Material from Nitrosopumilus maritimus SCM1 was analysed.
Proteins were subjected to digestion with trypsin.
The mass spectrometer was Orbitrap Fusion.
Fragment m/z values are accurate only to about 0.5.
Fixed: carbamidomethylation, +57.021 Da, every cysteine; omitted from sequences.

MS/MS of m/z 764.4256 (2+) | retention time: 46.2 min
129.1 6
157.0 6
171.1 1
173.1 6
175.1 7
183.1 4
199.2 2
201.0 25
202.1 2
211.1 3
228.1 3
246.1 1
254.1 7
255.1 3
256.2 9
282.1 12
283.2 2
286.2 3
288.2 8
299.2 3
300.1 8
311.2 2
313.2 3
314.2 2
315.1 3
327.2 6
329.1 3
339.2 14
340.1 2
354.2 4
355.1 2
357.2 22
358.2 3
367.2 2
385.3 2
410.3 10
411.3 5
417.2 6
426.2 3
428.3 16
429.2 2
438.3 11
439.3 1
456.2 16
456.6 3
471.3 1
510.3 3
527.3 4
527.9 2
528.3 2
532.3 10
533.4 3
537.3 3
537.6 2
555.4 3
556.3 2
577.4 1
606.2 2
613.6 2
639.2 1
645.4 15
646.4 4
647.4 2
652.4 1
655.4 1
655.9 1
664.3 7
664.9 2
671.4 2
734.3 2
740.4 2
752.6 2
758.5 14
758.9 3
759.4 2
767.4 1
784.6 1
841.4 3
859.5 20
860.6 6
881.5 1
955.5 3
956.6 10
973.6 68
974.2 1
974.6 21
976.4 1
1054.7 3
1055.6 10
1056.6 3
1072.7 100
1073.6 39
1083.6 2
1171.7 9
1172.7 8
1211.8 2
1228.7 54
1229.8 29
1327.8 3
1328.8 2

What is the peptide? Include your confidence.
EAVGVVNTLIDEIR, probability 99%

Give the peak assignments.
{"y9": 1072.7, "y8": 973.6, "y11": 1228.7, "y9 isotope": 1073.6, "y11 isotope": 1229.8, "b2": 201.0, "b4": 357.2, "y7": 859.5, "a5": 428.3, "b5": 456.2, "y5": 645.4, "y6": 758.5, "b4-H2O": 339.2, "b3-H2O": 282.1, "b5-H2O": 438.3, "y8-NH3": 956.6, "y9-NH3": 1055.6, "y4": 532.3, "y10": 1171.7, "b3": 300.1, "y2": 288.2, "y1": 175.1, "y12(2+)": 664.3, "y3": 417.2, "a2": 173.1, "y7 isotope": 860.6, "y1-H2O": 157.0, "y5 isotope": 646.4, "a6": 527.3, "b2-H2O": 183.1, "y9-NH3 isotope": 1056.6, "a4": 329.1, "y4 isotope": 533.4, "y12": 1327.8, "y9-H2O": 1054.7, "b6": 555.4, "b6-H2O": 537.3, "y7-H2O": 841.4, "b4 isotope": 358.2, "y8-H2O": 955.5, "y12 isotope": 1328.8, "b5-H2O isotope": 439.3}

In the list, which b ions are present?
b2, b3, b4, b5 and b6.

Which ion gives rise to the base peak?
The peak at m/z 1072.7 belongs to y9, i.e. the last 9 residues (VNTLIDEIR), charge 1+.